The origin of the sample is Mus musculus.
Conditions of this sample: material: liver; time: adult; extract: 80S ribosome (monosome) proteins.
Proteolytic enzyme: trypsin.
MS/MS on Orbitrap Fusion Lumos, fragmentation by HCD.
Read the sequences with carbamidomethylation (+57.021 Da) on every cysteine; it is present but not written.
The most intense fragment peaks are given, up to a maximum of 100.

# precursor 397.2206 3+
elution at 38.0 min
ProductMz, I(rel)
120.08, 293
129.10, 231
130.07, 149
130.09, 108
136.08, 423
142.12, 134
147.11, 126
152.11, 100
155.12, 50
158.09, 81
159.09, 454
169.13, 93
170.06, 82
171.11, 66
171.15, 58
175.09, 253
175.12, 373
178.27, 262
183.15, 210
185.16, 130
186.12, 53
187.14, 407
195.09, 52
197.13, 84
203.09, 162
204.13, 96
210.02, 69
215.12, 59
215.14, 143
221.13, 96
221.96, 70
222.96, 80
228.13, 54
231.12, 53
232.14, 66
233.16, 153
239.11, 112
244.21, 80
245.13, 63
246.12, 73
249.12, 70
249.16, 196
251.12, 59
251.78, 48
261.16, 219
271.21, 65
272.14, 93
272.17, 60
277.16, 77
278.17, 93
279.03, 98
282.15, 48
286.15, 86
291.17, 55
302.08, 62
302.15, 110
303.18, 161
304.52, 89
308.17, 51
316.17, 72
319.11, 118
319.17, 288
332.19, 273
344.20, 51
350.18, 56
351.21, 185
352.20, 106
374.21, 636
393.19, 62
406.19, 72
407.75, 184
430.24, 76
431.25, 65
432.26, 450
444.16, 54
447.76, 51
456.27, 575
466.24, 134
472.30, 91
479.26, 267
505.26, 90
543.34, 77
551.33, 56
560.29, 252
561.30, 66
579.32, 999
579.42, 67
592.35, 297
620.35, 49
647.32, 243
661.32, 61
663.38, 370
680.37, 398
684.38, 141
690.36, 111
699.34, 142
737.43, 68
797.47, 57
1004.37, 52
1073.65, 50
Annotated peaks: y1 175.12, y2 303.18, y3 374.21, y4 560.29, y5 647.32, b4 472.30, b5 543.34, b5^2 272.17, y1-NH3 158.09, y2-NH3 286.15, y4-NH3^2 272.14, b4-NH3^2 228.13, immonium W 159.09
Shortlist:
#1 KVMLASWAQR (near certain)
Elemental formula: C53H88N16O13S; Share of listed intensity explained: 18%; Bonds covered: 6 of 9; Neutral mass: 1188.640 Da; Order not fixed by the main ion series: K1-L4
Probable second peptide in the scan: MALFAGGK [z=2] - y1 147.11, b2 203.09, y2 204.13, y3 261.16, b3 316.17, y4 332.19, y5 479.26, y6 592.35, y7 663.38